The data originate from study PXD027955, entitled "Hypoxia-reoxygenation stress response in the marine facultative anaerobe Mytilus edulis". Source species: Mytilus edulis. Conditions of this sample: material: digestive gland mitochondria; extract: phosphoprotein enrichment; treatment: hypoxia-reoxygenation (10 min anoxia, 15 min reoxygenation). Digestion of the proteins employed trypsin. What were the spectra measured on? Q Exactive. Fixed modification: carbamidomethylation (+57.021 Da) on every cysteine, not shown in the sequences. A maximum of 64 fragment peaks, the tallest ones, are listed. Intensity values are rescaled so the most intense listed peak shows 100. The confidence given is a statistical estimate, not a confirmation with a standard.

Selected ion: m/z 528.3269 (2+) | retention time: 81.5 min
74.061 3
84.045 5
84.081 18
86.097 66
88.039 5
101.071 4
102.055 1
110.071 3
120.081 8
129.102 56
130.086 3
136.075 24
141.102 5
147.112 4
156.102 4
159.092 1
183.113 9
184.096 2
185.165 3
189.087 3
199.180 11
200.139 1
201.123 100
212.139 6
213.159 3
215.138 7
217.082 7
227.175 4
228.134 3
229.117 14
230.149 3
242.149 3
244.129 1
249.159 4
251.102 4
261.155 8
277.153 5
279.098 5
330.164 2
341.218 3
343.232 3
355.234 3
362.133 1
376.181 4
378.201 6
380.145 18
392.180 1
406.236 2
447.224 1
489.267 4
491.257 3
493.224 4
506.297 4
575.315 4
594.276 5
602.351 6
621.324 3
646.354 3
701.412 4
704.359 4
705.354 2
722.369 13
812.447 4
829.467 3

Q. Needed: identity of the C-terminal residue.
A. Lysine, K.

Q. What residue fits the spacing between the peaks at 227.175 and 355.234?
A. gap=128.059; residue=glutamine (Q); residue mass=128.059

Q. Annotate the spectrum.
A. 147.112 = y1 +K; 261.155 = y2 +N; 376.181 = y3 +D; 489.267 = y4 +L; 602.351 = y5 +L; 701.412 = y6 +V; 829.467 = y7 +Q; 227.175 = b2 +IL; 355.234 = b3 +Q; 129.102 = y1-H2O; 130.086 = y1-NH3; 244.129 = y2-NH3; 812.447 = y7-NH3; 406.236 = y7-H2O²⁺; 199.180 = a2; 341.218 = LQV internal; 84.045 = immonium Q-NH3; 84.081 = immonium K-NH3; 86.097 = immonium L/I; 88.039 = immonium D; 101.071 = immonium Q

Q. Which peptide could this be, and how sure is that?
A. ILQVLLDNK (firm)